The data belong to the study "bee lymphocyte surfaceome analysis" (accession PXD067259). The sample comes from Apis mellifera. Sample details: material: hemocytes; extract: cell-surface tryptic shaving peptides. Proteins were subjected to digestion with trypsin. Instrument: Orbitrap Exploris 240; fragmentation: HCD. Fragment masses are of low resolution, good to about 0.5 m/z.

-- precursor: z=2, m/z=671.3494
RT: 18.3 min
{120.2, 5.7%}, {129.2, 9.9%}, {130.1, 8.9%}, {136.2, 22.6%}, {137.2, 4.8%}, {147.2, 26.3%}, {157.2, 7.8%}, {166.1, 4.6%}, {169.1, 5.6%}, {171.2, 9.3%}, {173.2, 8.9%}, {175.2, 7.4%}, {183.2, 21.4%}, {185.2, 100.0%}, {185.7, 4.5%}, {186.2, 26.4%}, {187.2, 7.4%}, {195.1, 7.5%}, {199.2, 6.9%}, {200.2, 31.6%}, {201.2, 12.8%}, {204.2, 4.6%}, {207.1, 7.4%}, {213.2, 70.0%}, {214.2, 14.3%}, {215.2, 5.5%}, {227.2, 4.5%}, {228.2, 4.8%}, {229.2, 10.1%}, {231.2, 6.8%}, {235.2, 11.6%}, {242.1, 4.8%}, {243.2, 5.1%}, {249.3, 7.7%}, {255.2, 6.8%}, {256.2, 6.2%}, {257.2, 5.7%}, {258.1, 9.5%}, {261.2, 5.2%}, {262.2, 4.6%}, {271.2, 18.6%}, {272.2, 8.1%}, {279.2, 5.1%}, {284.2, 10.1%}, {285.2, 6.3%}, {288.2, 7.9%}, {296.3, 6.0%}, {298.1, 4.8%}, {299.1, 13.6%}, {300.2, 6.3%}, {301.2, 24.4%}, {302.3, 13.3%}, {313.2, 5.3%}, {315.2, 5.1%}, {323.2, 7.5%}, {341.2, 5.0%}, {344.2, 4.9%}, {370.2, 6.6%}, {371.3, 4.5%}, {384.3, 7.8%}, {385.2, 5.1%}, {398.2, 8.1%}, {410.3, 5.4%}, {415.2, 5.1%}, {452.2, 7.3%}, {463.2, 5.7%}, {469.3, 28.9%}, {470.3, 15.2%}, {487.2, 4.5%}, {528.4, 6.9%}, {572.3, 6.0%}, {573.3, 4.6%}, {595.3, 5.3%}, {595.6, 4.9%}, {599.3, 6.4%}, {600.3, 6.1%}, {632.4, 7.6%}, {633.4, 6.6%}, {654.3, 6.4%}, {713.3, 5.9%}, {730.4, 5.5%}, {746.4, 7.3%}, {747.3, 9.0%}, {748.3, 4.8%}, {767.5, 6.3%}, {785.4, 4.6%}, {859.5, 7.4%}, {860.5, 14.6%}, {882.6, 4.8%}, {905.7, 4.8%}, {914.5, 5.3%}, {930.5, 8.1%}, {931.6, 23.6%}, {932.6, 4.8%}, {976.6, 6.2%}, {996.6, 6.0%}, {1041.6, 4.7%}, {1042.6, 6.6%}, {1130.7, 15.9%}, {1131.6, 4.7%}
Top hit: LVAQALNYHGQQ
Reliability: near certain
Modified residues: none; Monoisotopic mass: 1340.6837 Da; Precursor error: +0.4 ppm; Cleavages seen: 8 of 11; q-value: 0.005; Protein: Tetratricopeptide repeat protein 14 homolog isoform X1 (LOC726093, A0A7M7IQK5); Location: 8-19; Protein's organism: Apis mellifera; Precursor neutral mass: 1340.684 Da; Order not fixed by the main ion series: L1-V2, H9-Q11
Fragment assignments:
- 185.2: a2
- 213.2: b2
- 469.3: y4
- 147.2: y1
- 136.2: immonium Y
- 284.2: b3
- 129.2: y1-H2O
- 258.1: y2-NH3
- 930.5: y8
- 384.3: a4
- 632.4: y5
- 195.1: b2-H2O
- 859.5: y7
- 452.2: y4-NH3
- 746.4: y6
- 315.2: y3-NH3
- 1041.6: y9-NH3